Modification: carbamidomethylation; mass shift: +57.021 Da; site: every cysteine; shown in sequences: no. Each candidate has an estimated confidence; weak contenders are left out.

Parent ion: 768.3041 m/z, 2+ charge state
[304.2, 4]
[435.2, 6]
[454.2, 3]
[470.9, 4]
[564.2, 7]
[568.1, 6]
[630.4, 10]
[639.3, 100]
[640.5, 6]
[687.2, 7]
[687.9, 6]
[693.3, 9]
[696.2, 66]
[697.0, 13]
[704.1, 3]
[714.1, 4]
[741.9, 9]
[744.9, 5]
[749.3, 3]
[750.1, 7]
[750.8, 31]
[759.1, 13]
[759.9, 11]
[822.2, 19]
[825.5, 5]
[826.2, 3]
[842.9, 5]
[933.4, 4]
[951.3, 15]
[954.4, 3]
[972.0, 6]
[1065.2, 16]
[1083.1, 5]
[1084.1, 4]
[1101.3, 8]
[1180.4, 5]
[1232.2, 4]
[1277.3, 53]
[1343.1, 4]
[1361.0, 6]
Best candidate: GSNPDNEEEEMER 99%
PTMs: none; Elemental formula: C58H90N18O29S; Calculated monoisotopic mass: 1534.5842 Da; Share of listed intensity explained: 74%; Cleavages seen: 9 of 12; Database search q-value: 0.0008; Measured neutral mass: 1534.594 Da
Assigned peaks: 304.2 (y2), 435.2 (y3), 564.2 (y4), 693.3 (y5), 822.2 (y6), 951.3 (y7), 1065.2 (y8), 1180.4 (y9), 1277.3 (y10), 639.3 (y10^2), 470.9 (b5), 714.1 (b7), 1101.3 (b10), 1232.2 (b11), 933.4 (y7-H2O), 630.4 (y10-H2O^2), 687.2 (y11-H2O^2), 568.1 (b6-NH3), 826.2 (b8-NH3), 954.4 (b9-H2O), 696.2 (y11^2 or b7-H2O), 759.1 (p-H2O^2)

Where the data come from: The proteins were cleaved with trypsin. The peptide ions were fragmented by CID; the mass spectrometer was LTQ Orbitrap. Fragments were measured at unit resolution, so match them within 0.5 m/z.